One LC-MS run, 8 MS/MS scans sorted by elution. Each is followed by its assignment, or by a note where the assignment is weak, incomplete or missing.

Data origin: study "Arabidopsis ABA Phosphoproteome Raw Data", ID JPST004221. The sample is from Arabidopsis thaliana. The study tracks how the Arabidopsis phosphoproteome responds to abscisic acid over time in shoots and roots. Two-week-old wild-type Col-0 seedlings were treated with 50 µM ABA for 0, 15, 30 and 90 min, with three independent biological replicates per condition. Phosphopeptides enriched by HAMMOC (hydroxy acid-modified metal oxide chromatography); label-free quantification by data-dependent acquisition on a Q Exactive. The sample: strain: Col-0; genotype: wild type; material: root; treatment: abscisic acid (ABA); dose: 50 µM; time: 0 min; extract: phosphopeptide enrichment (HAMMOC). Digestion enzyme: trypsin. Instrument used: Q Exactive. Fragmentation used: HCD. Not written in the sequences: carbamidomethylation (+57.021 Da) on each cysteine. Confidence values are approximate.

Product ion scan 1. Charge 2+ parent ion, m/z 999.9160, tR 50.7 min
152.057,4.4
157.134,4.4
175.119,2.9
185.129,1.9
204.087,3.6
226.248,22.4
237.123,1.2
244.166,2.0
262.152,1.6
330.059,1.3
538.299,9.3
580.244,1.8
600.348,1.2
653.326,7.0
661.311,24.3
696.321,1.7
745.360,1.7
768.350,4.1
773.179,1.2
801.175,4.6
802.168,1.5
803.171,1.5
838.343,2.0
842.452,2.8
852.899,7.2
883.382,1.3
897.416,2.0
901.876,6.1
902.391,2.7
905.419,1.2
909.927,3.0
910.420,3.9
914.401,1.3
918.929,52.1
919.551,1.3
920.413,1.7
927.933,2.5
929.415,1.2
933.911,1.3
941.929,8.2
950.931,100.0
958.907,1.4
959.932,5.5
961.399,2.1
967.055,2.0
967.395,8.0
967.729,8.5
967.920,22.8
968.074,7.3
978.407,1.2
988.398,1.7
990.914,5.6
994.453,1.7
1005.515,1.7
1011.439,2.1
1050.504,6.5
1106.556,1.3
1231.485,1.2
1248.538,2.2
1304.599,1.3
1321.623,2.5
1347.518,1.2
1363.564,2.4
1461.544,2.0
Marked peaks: 175.119 is y1, 262.152 is y2, 538.299 is y4, 653.326 is y5, 768.350 is y6, 883.382 is y7, 1011.439 is y8, 1321.623 is y11, 661.311 is y11++, 988.398 is b8, 1231.485 is b10, 1461.544 is b12, 1304.599 is y11-NH3, 745.360 is y13-H3PO4++, 580.244 is b5-H3PO4, 1248.538 is b11-H3PO4, 1363.564 is b12-H3PO4, 237.123 is a2, 950.931 is prec-H3PO4++, 967.920 is prec-CH4SO++, 990.914 is prec-H2O++
Possible peptides:
#1 TYM(ox)VS(ph)PGRQDDDLYSR (secure, 98%)
Molecular formula: C80H124N23O33PS
Calculated mass: 1997.8190 Da
Residues whose order the peaks leave open: T1-S5, P6-R8, L13-Y14

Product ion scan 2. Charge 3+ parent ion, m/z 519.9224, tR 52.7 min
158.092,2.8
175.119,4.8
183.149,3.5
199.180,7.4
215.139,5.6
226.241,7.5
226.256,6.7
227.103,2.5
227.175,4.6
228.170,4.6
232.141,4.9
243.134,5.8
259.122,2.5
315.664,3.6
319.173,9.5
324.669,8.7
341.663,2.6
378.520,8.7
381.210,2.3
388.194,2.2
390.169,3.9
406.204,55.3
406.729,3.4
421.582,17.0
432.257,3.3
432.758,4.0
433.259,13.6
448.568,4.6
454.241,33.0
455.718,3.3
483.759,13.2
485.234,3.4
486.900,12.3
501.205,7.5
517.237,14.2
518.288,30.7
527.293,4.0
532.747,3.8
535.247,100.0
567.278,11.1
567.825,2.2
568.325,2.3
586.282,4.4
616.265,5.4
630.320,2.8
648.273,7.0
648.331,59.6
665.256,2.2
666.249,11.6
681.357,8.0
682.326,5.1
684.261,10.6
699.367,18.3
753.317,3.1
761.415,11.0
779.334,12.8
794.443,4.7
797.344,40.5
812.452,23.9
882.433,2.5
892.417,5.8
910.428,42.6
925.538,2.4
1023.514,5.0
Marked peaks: 175.119 is y1, 232.141 is y2, 319.173 is y3, 406.204 is y4, 535.247 is y5, 648.331 is y6, 324.669 is y6++, 761.415 is y7, 381.210 is y7++, 684.261 is b6, 797.344 is b7, 910.428 is b8, 455.718 is b8++, 1023.514 is b9, 158.092 is y1-NH3, 388.194 is y4-H2O, 517.237 is y5-H2O, 259.122 is y5-H2O++, 630.320 is y6-H2O, 315.664 is y6-H2O++, 485.234 is b5-H3PO4, 586.282 is b6-H3PO4, 666.249 is b6-H2O, 699.367 is b7-H3PO4, 779.334 is b7-H2O, 390.169 is b7-H2O++, 812.452 is b8-H3PO4, 892.417 is b8-H2O, 406.729 is b8-H3PO4++, 925.538 is b9-H3PO4, 882.433 is a8, 199.180 is internal LL-CO, 215.139 is internal TL, 227.175 is internal LL, 243.134 is internal IE
Possible peptides:
#1 KSES(ph)ATLLIESSGR (uncertain, 55%)
#2 KS(ph)ESATLLIESSGR (uncertain, 45%)
Too few site-determining ions to place the modification firmly.
Protein match: Mediator of RNA polymerase II transcription subunit 17 (MED17, F4K460)

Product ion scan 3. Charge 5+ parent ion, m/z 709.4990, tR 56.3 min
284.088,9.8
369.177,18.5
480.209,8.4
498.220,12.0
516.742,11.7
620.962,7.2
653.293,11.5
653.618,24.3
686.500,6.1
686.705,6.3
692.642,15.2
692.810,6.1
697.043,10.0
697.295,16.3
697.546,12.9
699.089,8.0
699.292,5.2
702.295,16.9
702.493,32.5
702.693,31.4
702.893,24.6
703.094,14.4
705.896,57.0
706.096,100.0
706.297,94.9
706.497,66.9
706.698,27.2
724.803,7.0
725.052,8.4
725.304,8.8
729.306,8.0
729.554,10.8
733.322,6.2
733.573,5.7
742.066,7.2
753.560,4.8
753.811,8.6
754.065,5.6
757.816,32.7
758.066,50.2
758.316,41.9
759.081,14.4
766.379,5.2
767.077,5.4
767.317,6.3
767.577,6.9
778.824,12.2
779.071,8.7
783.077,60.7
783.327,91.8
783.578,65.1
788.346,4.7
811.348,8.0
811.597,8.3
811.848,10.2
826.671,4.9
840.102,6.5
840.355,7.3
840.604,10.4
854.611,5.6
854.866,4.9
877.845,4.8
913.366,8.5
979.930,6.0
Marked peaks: 653.293 is y5, 766.379 is y6, 516.742 is y8++, 284.088 is b3-H2O, 498.220 is b5-H2O, 705.896 is prec-H2O^5, 706.096 is prec-NH3^5, 706.297 is prec-NH3^5 13C, 706.497 is prec-NH3^5 13C2, 706.698 is prec-NH3^5 13C3
Possible peptides:
#1 EGDLTNEGHS(ph)DEDRSQGAEEFKHEITETM(ox)R (outside chance, 25%)
#2 EGDLTNEGHSDEDRS(ph)QGAEEFKHEITETM(ox)R (outside chance, 15%)
#3 EGDLT(ph)NEGHSDEDRSQGAEEFKHEITETM(ox)R (outside chance, 15%)
Too few site-determining ions to place the modification firmly.

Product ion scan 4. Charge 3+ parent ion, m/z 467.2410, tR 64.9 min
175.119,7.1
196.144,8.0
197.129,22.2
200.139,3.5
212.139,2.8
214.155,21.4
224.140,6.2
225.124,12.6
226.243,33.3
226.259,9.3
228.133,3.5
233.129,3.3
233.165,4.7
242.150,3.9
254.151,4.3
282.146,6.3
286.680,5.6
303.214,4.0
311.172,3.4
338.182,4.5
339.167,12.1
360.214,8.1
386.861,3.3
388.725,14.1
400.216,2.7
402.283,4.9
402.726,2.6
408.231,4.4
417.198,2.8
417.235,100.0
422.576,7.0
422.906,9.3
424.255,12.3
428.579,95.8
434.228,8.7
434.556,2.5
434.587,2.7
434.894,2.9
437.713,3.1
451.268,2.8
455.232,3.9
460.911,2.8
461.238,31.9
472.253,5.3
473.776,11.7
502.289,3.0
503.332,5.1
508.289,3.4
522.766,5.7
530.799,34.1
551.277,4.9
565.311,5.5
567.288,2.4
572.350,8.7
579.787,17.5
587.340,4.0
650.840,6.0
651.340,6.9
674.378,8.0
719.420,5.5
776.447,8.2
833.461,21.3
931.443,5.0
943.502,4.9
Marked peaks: 175.119 is y1, 303.214 is y2, 402.283 is y3, 503.332 is y4, 437.713 is y7++, 931.443 is y8, 522.766 is y9++, 551.277 is y10++, 579.787 is y11++, 386.861 is y11+++, 242.150 is b2, 572.350 is y5-H3PO4, 286.680 is y5-H3PO4++, 719.420 is y6-H3PO4, 360.214 is y6-H3PO4++, 776.447 is y7-H3PO4, 388.725 is y7-H3PO4++, 833.461 is y8-H3PO4, 417.235 is y8-H3PO4++, 473.776 is y9-H3PO4++, 502.289 is y10-H3PO4++, 530.799 is y11-H3PO4++, 587.340 is y12-H3PO4++, 224.140 is b2-H2O, 225.124 is b2-NH3, 282.146 is b3-NH3, 338.182 is b4-H2O, 339.167 is b4-NH3, 451.268 is b5-H2O, 508.289 is b6-H2O, 565.311 is b7-H2O, 214.155 is a2, 434.587 is prec-H3PO4+++, 461.238 is prec-H2O+++, 228.133 is internal LGG
Possible peptides:
#1 QLGGIGGFS(ph)TVKR (secure, 98%)
Molecular formula: C58H99N18O20P
Calculated mass: 1398.7021 Da
Residues whose order the peaks leave open: Q1-L2, G7-S9

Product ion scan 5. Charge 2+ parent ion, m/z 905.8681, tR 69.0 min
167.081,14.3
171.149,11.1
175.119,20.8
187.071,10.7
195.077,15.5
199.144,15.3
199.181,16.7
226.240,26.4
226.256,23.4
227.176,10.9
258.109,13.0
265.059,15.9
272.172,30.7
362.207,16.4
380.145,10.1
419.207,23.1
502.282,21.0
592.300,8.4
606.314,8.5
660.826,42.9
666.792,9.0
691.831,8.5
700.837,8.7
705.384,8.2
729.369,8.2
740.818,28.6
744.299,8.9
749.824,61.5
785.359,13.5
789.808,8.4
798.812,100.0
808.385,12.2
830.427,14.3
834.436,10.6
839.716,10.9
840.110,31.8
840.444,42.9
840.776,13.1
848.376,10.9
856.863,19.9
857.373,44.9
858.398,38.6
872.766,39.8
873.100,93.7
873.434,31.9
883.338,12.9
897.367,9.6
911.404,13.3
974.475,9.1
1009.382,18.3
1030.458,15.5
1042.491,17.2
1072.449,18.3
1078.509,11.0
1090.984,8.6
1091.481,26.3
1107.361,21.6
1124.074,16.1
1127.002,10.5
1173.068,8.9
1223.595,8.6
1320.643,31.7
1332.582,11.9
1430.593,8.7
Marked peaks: 175.119 is y1, 502.282 is y4, 1072.449 is y10, 1332.582 is y12, 666.792 is y12++, 798.812 is y14++, 883.338 is b8, 729.369 is y7-H3PO4, 830.427 is y8-H3PO4, 974.475 is y10-H3PO4, 749.824 is y14-H3PO4++, 789.808 is y14-H2O++, 785.359 is b8-H3PO4, 856.863 is prec-H3PO4++
Possible peptides:
#1 DVPS(ph)PYGSTSS(ph)APVMR (uncertain, 50%)
#2 DVPS(ph)PYGSTS(ph)SAPVMR (outside chance, 35%)
Too few site-determining ions to place the modification firmly.

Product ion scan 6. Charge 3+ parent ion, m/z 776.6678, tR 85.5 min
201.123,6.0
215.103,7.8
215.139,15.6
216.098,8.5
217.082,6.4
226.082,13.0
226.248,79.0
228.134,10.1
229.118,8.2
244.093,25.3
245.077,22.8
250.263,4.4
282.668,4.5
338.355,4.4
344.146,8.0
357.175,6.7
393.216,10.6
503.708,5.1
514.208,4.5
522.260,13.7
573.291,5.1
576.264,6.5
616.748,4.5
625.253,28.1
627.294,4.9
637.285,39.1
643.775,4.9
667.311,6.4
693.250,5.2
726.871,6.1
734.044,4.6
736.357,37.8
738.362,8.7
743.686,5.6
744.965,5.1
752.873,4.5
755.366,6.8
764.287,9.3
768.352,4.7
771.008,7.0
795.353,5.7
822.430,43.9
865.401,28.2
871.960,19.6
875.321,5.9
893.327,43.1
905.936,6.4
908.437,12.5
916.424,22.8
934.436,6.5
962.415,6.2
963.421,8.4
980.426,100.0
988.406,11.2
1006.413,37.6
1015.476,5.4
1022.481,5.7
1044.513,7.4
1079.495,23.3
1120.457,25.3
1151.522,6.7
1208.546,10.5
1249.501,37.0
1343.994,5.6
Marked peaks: 393.216 is y3, 522.260 is y4, 637.285 is y5, 736.357 is y6, 865.401 is y7, 980.426 is y8, 1079.495 is y9, 1208.546 is y10, 693.250 is b6, 764.287 is b7, 893.327 is b8, 1006.413 is b9, 1120.457 is b10, 1249.501 is b11, 573.291 is y5-CH4SO, 916.424 is y8-CH4SO, 962.415 is y8-H2O, 795.353 is b8-H3PO4, 875.321 is b8-H2O, 908.437 is b9-H3PO4, 988.406 is b9-H2O, 1022.481 is b10-H3PO4, 1151.522 is b11-H3PO4, 201.123 is internal EV-CO, 215.103 is internal VD, 216.098 is internal NE-CO, 217.082 is internal SE, 226.082 is internal NE-H2O, 228.134 is internal IN, 229.118 is internal EV, 244.093 is internal NE, 245.077 is internal DE, 344.146 is internal EVD, 357.175 is internal EIN
Possible peptides:
#1 T(ph)PTPSEAEINEVDEVDEM(ox)VK (favoured, 70%)
#2 TPT(ph)PSEAEINEVDEVDEM(ox)VK (outside chance, 20%)
#3 TPTPS(ph)EAEINEVDEVDEM(ox)VK (outside chance, 10%)
Too few site-determining ions to place the modification firmly.

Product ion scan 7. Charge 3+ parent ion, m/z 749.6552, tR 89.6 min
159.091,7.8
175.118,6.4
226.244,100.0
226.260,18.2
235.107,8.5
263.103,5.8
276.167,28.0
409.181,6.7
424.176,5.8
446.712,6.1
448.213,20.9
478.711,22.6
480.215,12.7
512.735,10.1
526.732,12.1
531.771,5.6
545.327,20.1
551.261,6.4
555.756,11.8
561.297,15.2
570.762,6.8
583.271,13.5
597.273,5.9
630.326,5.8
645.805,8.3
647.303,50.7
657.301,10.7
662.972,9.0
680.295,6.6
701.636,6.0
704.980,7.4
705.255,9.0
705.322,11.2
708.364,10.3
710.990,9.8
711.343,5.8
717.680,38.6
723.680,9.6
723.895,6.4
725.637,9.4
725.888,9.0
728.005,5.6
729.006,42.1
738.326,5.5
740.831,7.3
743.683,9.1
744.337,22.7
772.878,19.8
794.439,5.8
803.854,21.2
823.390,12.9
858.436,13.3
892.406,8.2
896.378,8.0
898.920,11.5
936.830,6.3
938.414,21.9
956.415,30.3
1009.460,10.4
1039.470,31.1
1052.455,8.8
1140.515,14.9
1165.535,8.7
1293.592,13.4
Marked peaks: 175.118 is y1, 276.167 is y2, 448.213 is y4, 561.297 is y5, 708.364 is y6, 823.390 is y7, 938.414 is y8, 1039.470 is y9, 1140.515 is y10, 570.762 is y10++, 409.181 is b5-H3PO4, 480.215 is b6-H3PO4, 551.261 is b7-H3PO4, 680.295 is b8-H3PO4, 896.378 is b10-H3PO4, 1009.460 is b11-H3PO4
Possible peptides:
#1 GS(ph)PNAAAETDLTTDDFIGDTR (secure, 98%)
Molecular formula: C89H140N25O41P
Calculated mass: 2245.9376 Da
Residues whose order the peaks leave open: G1-L11, G18-D19

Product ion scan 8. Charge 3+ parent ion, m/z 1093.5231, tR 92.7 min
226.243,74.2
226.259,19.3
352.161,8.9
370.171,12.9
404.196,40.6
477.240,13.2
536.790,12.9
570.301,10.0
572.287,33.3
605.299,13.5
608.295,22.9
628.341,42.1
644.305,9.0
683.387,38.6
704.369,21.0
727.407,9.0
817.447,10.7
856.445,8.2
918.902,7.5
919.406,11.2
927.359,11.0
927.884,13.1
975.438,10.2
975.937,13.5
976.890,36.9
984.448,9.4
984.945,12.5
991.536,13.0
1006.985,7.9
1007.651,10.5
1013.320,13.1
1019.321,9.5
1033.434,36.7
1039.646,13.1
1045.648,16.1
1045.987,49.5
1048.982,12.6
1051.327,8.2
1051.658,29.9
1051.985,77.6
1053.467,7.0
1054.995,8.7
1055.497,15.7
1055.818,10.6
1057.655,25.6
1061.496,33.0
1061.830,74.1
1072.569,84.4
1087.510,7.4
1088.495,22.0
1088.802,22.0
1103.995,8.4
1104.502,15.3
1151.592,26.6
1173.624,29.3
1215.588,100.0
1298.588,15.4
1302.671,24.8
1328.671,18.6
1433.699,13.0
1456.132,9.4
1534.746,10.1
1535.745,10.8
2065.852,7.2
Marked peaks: 477.240 is y4, 605.299 is y5, 704.369 is y6, 817.447 is y7, 1072.569 is y10, 536.790 is y10++, 1173.624 is y11, 1302.671 is y12, 1433.699 is y13, 1534.746 is y14, 1298.588 is y23++, 570.301 is b5, 683.387 is b6, 1053.467 is b18++, 1103.995 is b19++, 991.536 is b9-H3PO4, 1054.995 is b19-H3PO4++, 1087.510 is prec-H2O+++, 1055.497 is b19-H3PO4++ 13C, 1104.502 is b19++ 13C, 1535.745 is y14 13C
Possible peptides:
#1 GVLYHIPQT(ph)PSQSQQTMETPSAIVQSSQR (favoured, 65%)
#2 GVLYHIPQTPS(ph)QSQQTMETPSAIVQSSQR (outside chance, 10%)
#3 GVLYHIPQTPSQS(ph)QQTMETPSAIVQSSQR (outside chance, 10%)
Too few site-determining ions to place the modification firmly.